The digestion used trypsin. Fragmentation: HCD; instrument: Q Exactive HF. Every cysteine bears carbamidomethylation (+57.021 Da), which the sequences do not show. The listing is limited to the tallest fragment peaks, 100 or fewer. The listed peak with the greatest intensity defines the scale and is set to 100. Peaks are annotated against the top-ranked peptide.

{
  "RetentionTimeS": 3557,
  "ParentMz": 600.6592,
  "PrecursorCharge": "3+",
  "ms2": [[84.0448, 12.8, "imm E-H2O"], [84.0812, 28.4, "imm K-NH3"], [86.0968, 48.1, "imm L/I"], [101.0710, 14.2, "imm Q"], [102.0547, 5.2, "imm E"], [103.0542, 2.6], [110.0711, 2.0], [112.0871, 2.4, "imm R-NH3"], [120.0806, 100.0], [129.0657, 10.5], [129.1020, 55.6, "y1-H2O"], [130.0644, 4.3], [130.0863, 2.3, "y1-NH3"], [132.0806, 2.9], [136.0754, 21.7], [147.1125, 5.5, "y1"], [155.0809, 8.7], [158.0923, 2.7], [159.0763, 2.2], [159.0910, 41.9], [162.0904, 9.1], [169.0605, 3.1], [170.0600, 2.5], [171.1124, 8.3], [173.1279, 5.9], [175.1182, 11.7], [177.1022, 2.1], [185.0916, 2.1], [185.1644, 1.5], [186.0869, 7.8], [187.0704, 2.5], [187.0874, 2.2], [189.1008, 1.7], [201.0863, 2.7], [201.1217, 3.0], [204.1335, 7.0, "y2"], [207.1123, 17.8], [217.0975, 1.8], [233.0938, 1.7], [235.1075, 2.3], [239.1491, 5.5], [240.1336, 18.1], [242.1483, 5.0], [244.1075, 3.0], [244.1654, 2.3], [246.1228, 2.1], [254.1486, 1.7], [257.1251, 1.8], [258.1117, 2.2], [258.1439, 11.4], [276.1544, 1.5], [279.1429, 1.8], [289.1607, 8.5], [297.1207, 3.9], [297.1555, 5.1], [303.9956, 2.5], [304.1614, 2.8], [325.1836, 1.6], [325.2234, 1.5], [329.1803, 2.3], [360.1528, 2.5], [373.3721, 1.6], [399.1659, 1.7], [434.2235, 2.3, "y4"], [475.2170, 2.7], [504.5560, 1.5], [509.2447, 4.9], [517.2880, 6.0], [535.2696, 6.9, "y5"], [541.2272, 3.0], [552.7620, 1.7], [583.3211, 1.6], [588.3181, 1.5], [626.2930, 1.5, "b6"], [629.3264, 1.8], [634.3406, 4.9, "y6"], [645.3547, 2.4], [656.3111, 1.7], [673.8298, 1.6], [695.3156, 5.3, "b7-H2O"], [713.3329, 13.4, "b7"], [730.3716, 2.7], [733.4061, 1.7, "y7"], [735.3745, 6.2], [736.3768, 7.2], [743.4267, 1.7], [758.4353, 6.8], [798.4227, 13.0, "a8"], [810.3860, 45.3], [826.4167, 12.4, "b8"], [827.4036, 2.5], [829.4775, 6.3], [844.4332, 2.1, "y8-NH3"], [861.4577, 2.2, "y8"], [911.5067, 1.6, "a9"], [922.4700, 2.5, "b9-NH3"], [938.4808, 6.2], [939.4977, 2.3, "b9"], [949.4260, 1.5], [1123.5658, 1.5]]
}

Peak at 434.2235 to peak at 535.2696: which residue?
Observed 101.0461, residue mass 101.0477, matched to threonine (T).

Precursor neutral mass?
1798.956 Da, where the mass equals 3 times (m/z − 1.00728).

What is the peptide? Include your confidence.
NRPNSGSLIQVVTTEGK
Confidence in the match: high, 99%
Another precursor seems to contribute: FSWGAEGQKPGFGYGGR [z=3] - 175.12 is y1 | 235.11 is b2 | 289.16 is y3 | 509.24 is y5 | 656.31 is y6 | 810.39 is y8 | 938.48 is y9 | 1123.57 is y11